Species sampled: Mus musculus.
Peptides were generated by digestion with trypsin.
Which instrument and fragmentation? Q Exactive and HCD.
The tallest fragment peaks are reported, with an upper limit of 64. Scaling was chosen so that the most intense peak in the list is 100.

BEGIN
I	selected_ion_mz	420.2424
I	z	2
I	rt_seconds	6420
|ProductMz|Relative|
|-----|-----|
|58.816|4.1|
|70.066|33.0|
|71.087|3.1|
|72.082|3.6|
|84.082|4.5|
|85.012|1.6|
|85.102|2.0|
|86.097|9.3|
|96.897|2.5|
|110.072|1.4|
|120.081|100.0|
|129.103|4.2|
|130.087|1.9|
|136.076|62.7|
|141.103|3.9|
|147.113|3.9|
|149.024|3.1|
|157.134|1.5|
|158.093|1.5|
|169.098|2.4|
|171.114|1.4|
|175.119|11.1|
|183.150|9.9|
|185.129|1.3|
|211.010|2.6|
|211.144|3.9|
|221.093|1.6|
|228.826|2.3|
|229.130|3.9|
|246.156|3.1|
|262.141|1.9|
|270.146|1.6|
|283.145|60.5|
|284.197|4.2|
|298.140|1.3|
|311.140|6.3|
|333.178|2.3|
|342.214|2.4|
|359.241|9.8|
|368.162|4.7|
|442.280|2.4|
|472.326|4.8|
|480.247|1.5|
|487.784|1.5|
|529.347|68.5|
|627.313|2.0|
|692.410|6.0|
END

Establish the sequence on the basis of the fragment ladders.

The precursor's neutral mass is 838.470 Da, given m/z 420.2424 and charge 2+.

y ions read from the C-terminal end; the starting point is water plus a proton (19.018):
y1 175.119: +156.101 = R
y2 246.156: +71.037 = A
y3 359.241: +113.085 = L/I
y4 472.326: +113.085 = L/I
y5 529.347: +57.021 = G
y6 692.410: +163.063 = Y
Going from the last y ion to the whole peptide (MH+): 147.07 = F

b ladder, starting at 1.007 for a proton, read from the N-terminus:
b2 311.140: +310.133 = a gap that fits F + Y (order open)
b3 368.162: +57.022 = G

The peptide assignment is FYGLLAR, for which the calculated mass is 838.470 Da. The ladders do not distinguish L from I.

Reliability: 99%
Ions assigned: 86.097 is imm(L/I) | 120.081 is imm(F) | 136.076 is imm(Y) | 157.134 is int LA-28 | 158.093 is y1-17 | 171.114 is int GL | 175.119 is y1 | 185.129 is int LA | 221.093 is int YG | 229.130 is y2-17 | 246.156 is y2 | 283.145 is a2 | 284.197 is int GLL | 311.140 is b2 | 342.214 is y3-17 | 359.241 is y3 | 368.162 is b3 | 472.326 is y4 | 529.347 is y5 | 692.410 is y6